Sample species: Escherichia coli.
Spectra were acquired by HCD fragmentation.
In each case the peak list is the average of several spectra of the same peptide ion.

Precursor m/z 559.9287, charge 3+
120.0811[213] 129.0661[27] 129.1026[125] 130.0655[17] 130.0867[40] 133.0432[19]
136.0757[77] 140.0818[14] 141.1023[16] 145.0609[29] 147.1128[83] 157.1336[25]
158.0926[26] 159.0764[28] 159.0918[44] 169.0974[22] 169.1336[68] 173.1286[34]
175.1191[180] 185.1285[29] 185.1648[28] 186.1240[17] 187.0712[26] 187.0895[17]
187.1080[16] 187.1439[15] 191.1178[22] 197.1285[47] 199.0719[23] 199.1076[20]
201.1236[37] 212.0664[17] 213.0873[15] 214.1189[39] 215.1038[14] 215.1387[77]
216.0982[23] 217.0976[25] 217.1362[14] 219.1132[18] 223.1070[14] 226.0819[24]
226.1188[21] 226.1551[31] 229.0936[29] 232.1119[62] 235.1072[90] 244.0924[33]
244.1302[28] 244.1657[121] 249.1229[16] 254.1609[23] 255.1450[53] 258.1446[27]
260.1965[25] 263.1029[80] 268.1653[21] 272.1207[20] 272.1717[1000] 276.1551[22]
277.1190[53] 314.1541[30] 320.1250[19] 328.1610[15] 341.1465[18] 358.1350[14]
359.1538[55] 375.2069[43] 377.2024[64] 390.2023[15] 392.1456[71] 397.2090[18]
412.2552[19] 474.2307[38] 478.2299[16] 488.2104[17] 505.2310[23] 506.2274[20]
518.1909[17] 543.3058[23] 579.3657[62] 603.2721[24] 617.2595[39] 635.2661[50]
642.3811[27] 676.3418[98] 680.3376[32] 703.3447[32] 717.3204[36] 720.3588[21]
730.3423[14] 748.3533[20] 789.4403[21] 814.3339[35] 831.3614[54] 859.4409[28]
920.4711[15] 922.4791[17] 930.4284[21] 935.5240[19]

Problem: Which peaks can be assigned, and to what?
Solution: {"y1 +R": 175.1191, "y2 +P": 272.1717, "y4 +SD": 474.2307, "y5 +E": 603.2721, "y6 +N": 717.3204, "y7 +N": 831.3614, "y8 +V": 930.4284, "b2 +SG": 145.0609, "b3 +V": 244.1302, "b4 +D": 359.1538, "b5 +F": 506.2274, "b6 +E": 635.2661, "b7 +I": 748.3533, "y1-NH3": 158.0926, "y2-H2O": 254.1609, "y2-NH3": 255.1450, "y7-NH3": 814.3339, "b3-H2O": 226.1188, "b4-H2O": 341.1465, "b5-H2O": 488.2104, "b6-H2O": 617.2595, "b7-H2O": 730.3423, "a5": 478.2299, "a7": 720.3588, "internal-VN-CO": 186.1240, "internal-VD-CO": 187.1080, "internal-DP": 213.0873, "internal-VN": 214.1189, "internal-VD": 215.1038, "internal-NE-CO": 216.0982, "internal-NE-H2O": 226.0819, "internal-NN": 229.0936, "internal-DF-CO": 235.1072, "internal-NE": 244.0924, "internal-FE-CO": 249.1229, "internal-DF": 263.1029, "internal-GVD": 272.1207, "internal-FE": 277.1190, "internal-VNN": 328.1610, "internal-NNE": 358.1350, "internal-FEI": 390.2023, "internal-DFE": 392.1456, "internal-DFEI": 505.2310, "F immonium": 120.0811}

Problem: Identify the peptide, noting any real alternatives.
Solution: SGVDFEIVNNESDPR, probability 0.99

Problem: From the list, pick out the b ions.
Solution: b2, b3, b4, b5, b6 and b7.

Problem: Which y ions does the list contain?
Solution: y1, y2, y4, y5, y6, y7 and y8.

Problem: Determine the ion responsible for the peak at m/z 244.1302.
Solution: The annotation at m/z 244.1302 is b3, which stands for the first 3 residues (SGV), charge 1+.